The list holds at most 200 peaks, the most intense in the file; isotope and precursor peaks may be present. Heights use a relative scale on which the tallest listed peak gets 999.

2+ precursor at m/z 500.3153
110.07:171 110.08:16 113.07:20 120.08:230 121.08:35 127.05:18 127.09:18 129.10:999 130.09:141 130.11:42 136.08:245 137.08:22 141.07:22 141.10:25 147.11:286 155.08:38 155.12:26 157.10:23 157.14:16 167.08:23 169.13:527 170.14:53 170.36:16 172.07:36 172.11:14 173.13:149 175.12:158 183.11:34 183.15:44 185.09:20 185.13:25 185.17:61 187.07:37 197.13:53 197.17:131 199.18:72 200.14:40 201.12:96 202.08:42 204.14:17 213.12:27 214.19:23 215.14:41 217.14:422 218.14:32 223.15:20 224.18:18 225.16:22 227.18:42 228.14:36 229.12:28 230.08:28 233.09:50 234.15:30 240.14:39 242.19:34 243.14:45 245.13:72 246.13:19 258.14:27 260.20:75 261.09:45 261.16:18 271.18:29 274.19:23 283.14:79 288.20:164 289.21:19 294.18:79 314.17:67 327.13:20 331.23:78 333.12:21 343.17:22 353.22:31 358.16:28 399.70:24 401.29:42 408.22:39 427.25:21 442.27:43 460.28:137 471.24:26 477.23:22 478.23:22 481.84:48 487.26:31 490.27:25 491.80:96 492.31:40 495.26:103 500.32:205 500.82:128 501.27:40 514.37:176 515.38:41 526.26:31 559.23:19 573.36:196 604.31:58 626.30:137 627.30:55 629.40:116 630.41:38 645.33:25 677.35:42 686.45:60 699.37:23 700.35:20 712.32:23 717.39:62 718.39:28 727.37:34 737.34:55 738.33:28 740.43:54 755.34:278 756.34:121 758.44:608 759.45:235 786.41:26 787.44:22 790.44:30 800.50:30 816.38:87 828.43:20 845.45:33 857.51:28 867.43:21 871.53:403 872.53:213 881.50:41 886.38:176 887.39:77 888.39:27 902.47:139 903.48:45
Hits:
  KIEDIIIR: 99%
Formula: C45H82N12O13; Precursor error: +3.6 ppm; Explained intensity: 24%; Precursor neutral mass: 998.616 Da
Peak annotations: 175.12 y1; 214.19 a2; 224.18 b2-H2O; 225.16 b2-NH3; 242.19 b2; 271.18 y2-NH3; 288.20 y2; 289.21 y2 iso1; 353.22 b3-H2O; 358.16 int(IED); 401.29 y3; 471.24 int(IEDI); 491.80 precursor-NH3++; 492.31 precursor-NH3++ iso1; 514.37 y4; 515.38 y4 iso1; 629.40 y5; 630.41 y5 iso1; 740.43 y6-H2O; 758.44 y6; 759.45 y6 iso1; 871.53 y7; 872.53 y7 iso1
Likely also present: LMEMSNFK (2+), giving 147.11 y1; 245.13 b2; 294.18 y2; 408.22 y3; 495.26 y4; 626.30 y5; 755.34 y6; 886.38 y7

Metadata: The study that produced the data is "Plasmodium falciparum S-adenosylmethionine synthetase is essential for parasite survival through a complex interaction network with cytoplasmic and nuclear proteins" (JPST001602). Sample details: organism: Plasmodium falciparum; strain: NF54; extract: streptavidin pull-down of biotinylated proteins; method: nanoLC-MS/MS Orbitrap Exploris 480 DDA positive mode. The protein sample was treated with trypsin for digestion. Fragmentation type: HCD.